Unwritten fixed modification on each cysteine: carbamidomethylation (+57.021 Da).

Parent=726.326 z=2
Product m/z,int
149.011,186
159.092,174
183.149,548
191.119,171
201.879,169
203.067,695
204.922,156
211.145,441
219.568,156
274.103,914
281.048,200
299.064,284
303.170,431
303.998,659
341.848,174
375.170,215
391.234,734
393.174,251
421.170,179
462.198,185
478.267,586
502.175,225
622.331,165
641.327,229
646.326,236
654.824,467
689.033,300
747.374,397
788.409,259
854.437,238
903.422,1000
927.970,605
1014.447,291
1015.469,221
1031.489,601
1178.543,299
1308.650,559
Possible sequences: {"SDAFQDFYSPFK": 0.99}
Mods: none
Elemental formula: C69H90N14O21
Theoretical neutral mass: 1450.6405 Da
Matched intensity: 46%
Backbone bonds with an ion: 8 of 11
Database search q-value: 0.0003
From protein: Syntaxin-binding protein 1 (stxbp1b, A2BGE0)
Residues: 150-161
Order not fixed by the main ion series: S1-D2, P10-K12
Peak assignments: 203.067 b2 | 274.103 b3 | 391.234 y3 | 393.174 a4 | 421.170 b4 | 462.198 internal-DAFQ | 478.267 y4 | 641.327 y5 | 788.409 y6 | 903.422 y7 | 1014.447 y8-NH3 | 1031.489 y8 | 1178.543 y9

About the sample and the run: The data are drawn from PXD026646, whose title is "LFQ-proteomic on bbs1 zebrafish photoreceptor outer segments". Biological source: Danio rerio. Digest: trypsin. MS/MS on Q Exactive HF, fragmentation by HCD.